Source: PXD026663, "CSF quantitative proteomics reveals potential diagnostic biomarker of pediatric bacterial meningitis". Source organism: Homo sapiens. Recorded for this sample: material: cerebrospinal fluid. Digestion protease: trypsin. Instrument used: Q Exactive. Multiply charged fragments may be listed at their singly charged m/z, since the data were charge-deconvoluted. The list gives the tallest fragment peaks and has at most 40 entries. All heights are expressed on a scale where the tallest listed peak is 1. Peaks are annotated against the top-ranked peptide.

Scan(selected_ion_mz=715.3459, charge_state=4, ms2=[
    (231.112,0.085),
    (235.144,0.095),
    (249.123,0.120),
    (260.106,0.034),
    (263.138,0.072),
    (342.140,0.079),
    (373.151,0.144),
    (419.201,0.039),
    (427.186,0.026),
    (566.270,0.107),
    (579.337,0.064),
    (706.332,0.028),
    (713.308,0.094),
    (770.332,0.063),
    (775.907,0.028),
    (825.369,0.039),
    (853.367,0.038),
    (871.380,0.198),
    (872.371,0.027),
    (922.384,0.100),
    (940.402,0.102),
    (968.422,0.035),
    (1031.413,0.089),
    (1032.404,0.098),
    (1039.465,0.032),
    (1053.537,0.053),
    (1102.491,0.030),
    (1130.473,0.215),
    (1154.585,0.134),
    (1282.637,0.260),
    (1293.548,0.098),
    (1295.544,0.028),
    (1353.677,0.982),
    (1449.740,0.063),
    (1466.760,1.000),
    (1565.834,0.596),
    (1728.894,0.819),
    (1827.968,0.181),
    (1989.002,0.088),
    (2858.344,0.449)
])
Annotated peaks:
y5: 579.337
y9: 1053.537
y10: 1154.585
y11: 1282.637
y12: 1353.677
y13: 1466.760
y14: 1565.834
y15: 1728.894
y16: 1827.968
b3: 419.201
b4: 566.270
b5: 713.308
b6: 770.332
b7: 871.380
b8: 1031.413
b9: 1130.473
b10: 1293.548
y13-NH3: 1449.740
b6-CH4SO: 706.332
b7-H2O: 853.367
b7-H2O++: 427.186
int. VY-CO: 235.144
int. C[Carbamidomethyl]V: 260.106
int. VY: 263.138
Leading candidate: RFDFM[Oxidation]GTC[Carbamidomethyl]VYVLAQTC[Carbamidomethyl]GTRPGLHR
Reliability: near certain
Elemental formula: C123H192N38O35S3; Error: -1.0 ppm; Bonds covered: 14 of 23; Protein: IgGFc-binding protein (FCGBP, Q9Y6R7); Stretches of unproven order: R1-D3, C16-R19, P20-R24